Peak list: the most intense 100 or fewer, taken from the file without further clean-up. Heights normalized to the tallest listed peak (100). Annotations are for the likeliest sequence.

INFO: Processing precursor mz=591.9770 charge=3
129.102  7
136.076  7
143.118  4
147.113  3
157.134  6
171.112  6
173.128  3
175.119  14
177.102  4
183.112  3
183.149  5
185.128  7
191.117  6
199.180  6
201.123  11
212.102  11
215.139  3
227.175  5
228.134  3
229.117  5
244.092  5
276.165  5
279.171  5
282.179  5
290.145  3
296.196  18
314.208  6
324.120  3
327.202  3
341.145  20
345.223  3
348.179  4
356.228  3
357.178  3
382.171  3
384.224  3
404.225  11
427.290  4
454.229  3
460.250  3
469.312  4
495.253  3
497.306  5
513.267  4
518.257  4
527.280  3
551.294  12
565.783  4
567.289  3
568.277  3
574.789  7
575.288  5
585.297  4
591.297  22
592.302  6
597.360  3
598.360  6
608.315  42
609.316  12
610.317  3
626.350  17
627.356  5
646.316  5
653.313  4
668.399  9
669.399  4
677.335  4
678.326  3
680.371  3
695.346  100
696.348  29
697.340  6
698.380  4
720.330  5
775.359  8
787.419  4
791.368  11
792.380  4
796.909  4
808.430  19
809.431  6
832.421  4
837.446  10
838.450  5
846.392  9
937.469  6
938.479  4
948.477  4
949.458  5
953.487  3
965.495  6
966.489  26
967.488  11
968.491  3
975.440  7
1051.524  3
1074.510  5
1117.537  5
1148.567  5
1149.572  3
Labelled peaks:
695.346 → y6
608.315 → y5
696.348 → y6 M+1
966.489 → b10
341.145 → internal-EPN
808.430 → y7
626.350 → b7
175.119 → y1
551.294 → y4
609.316 → y5 M+1
404.225 → y3
201.123 → internal-LS
212.102 → internal-PN
967.488 → b10 M+1
837.446 → b9
574.789 → y10++
809.431 → y7 M+1
171.112 → b2
937.469 → y8
627.356 → b7 M+1
244.092 → internal-NE
497.306 → b6
1148.567 → y10
575.288 → y10++ M+1
949.458 → b10-NH3
838.450 → b9 M+1
276.165 → y2
469.312 → a6
565.783 → y10-H2O++
143.118 → a2
948.477 → b10-H2O
348.179 → y6++
677.335 → y6-H2O
938.479 → y8 M+1
1149.572 → y10 M+1
183.112 → internal-LS-H2O
356.228 → a5
228.134 → internal-GGL
384.224 → b5
327.202 → b4
678.326 → y6-NH3
357.178 → internal-NEL
610.317 → y5 M+2
968.491 → b10 M+2
1051.524 → y9
173.128 → internal-LS-CO
454.229 → internal-LEPN
Assignment: LGVGGLEPNELSGFQTR - 99%
Formula: C77H124N22O26; Monoisotopic mass: 1772.9057 Da; Error: +1.9 ppm; Explained intensity: 63%

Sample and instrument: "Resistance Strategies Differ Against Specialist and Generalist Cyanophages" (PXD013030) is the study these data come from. The sample: organism: Synechococcus; treatment: cyanophage infection. Peptides were produced with trypsin as the protease. Mass spectrometer Q Exactive, fragmentation HCD.